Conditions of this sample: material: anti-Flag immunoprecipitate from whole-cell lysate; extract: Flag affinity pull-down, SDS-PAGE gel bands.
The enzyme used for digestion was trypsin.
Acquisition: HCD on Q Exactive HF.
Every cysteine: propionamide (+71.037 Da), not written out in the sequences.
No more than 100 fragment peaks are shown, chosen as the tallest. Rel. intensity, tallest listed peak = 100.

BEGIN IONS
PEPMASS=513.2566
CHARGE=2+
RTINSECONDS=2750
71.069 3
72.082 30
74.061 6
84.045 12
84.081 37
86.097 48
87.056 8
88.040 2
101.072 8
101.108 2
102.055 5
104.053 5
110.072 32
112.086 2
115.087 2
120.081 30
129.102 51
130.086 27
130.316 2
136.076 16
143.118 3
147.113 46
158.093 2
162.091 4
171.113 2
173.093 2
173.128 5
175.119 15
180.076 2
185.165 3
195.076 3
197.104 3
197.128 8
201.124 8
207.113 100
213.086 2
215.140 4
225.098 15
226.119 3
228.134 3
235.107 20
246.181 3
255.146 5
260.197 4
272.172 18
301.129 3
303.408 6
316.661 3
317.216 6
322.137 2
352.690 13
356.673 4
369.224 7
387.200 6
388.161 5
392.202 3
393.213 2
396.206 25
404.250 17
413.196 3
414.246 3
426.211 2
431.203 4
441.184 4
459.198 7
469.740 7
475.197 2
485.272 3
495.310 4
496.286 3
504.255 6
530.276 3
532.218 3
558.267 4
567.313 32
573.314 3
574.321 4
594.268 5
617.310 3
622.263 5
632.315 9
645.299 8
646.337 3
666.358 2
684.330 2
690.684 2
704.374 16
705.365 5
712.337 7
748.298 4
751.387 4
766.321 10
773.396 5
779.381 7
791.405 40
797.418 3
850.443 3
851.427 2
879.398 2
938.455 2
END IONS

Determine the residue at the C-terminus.
Lysine (K)

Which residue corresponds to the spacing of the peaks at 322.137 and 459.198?
Measured gap 137.061 versus residue mass 137.059: a match to histidine (H).

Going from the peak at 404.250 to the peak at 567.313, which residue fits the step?
A difference of 163.063 is observed; it matches tyrosine (Y), residue mass 163.063.

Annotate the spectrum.
207.113 -> a2; 129.102 -> y1-18; 86.097 -> Imm-L/I; 147.113 -> y1; 791.405 -> y7; 84.081 -> Imm-K-17; 110.072 -> Imm-H; 567.313 -> y5; 120.081 -> Imm-F; 130.086 -> y1-17; 396.206 -> y7^2; 235.107 -> b2; 404.250 -> y4; 136.076 -> Imm-Y; 704.374 -> y6; 225.098 -> int. SH; 352.690 -> y6^2; 766.321 -> b7; 469.740 -> y8^2; 459.198 -> b4; 387.200 -> y7-18^2; 504.255 -> precursor-18^2; 317.216 -> y3; 622.263 -> b5; 388.161 -> int. SHY; 594.268 -> a5; 773.396 -> y7-18; 431.203 -> b8-18^2; 748.298 -> b7-18; 260.197 -> y2; 441.184 -> b4-18; 197.104 -> int. SH-28; 301.129 -> int. HY; 143.118 -> int. GL-28; 879.398 -> b8; 475.197 -> int. SHYS; 101.108 -> Imm-K; 322.137 -> b3; 171.113 -> int. GL

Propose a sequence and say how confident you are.
SFSHYSGLK
Certainty: 0.99

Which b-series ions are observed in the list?
b2, b3, b4, b5, b7 and b8.

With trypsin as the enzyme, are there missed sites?
No, none.